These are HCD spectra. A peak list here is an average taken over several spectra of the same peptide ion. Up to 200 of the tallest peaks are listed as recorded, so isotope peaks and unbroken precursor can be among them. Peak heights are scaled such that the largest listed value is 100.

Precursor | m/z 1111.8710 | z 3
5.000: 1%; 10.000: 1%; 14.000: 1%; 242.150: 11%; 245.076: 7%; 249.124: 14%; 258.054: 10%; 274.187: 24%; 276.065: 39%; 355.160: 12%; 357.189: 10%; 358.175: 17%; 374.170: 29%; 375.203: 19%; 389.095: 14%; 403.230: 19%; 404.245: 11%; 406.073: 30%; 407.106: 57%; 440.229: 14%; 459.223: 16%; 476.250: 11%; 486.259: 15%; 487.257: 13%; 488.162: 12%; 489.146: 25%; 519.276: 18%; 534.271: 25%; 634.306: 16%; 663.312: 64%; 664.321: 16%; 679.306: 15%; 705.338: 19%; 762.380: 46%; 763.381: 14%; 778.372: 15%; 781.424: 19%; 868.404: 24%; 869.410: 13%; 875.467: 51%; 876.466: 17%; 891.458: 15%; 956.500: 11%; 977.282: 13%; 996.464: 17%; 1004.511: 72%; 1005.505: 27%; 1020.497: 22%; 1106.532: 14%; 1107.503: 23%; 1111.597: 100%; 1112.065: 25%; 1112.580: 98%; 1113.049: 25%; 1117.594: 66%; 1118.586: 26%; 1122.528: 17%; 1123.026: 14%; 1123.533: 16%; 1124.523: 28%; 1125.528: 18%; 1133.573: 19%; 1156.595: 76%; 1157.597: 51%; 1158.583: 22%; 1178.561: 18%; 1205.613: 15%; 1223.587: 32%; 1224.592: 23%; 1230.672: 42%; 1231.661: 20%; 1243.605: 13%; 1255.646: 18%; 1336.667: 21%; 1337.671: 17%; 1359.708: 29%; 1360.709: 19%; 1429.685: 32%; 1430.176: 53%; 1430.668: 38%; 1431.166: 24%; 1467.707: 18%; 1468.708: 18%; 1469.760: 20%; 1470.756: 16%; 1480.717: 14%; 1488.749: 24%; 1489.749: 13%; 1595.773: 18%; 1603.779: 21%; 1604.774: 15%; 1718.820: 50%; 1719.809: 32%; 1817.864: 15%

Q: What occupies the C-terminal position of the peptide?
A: Lysine, written K.

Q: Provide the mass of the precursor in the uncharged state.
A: From (m/z − 1.00728) × 3 we get 3332.591 Da.

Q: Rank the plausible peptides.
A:
1) QVFTPEFLQGYADELQMLVQQYADDKEK | 99%

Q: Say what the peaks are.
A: 357.189: b3-H2O+, 358.175: b3-NH3+, 374.170: int. PEF, 375.203: b3+, 404.245: y3+, 459.223: b4-NH3+, 476.250: b4+, 487.257: int. PEFL, 519.276: y4+, 634.306: y5+, 705.338: y6+, 868.404: y7+, 869.410: y7+ iso1, 996.464: y8+, 1107.503: y9-NH3+, 1122.528: y19++, 1123.026: y19++ iso1, 1123.533: y19++ iso2, 1124.523: y9+, 1125.528: y9+ iso1, 1223.587: y10+, 1224.592: y10+ iso1, 1336.667: y11+, 1337.671: y11+ iso1, 1429.685: y24++, 1430.176: y24++ iso1, 1430.668: y24++ iso2, 1431.166: y24++ iso3, 1467.707: y12+, 1468.708: y12+ iso1, 1595.773: y13+

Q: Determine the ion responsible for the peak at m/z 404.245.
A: At m/z 404.245: y3+, corresponding to the last 3 residues (KEK), charge 1+.